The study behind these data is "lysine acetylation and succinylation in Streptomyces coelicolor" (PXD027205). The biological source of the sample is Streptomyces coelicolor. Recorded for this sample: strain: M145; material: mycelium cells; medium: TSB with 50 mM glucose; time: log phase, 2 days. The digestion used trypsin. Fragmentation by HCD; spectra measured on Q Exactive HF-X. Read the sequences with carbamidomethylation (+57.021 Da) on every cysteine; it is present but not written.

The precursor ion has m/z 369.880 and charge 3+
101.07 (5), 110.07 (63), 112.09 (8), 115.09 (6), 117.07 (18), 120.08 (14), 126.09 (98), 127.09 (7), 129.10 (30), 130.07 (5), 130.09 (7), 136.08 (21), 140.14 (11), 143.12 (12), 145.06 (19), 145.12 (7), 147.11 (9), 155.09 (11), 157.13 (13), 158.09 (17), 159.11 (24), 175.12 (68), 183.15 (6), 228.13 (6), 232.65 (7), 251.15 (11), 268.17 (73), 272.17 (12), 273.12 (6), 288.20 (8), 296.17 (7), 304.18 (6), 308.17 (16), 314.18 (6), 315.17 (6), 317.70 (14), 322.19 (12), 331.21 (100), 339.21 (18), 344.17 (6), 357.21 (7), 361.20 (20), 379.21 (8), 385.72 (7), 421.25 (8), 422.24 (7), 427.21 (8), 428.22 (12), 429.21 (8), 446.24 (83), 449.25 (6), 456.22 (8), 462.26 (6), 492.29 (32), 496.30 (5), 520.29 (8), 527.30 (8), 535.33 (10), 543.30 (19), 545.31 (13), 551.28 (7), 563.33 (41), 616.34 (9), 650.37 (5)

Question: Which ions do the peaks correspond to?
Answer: 175.12 y_1 +R, 331.21 y_3 +GV, 446.24 y_4 +D, 545.31 y_5 +V, 616.34 y_6 +A, 462.26 y_8++ +HK(ac), 322.19 b_3 +ALH, 492.29 b_4 +K(ac), 563.33 b_5 +A, 158.09 y_1-NH3, 314.18 y_3-NH3, 428.22 y_4-H2O, 429.21 y_4-NH3, 304.18 b_3-H2O, 157.13 a_2, 535.33 a_5, 251.15 LH internal, 308.17 HK(ac) internal, 379.21 HK(ac)A internal, 110.07 H immonium, 112.09 R-NH3 immonium, 126.09 K(ac)-NH3 immonium, 143.12 K(ac) immonium

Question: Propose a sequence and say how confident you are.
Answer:
1) ALHK(ac)AVDGVR (99%)

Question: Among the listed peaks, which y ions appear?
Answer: y1, y3, y4, y5, y6 and y8.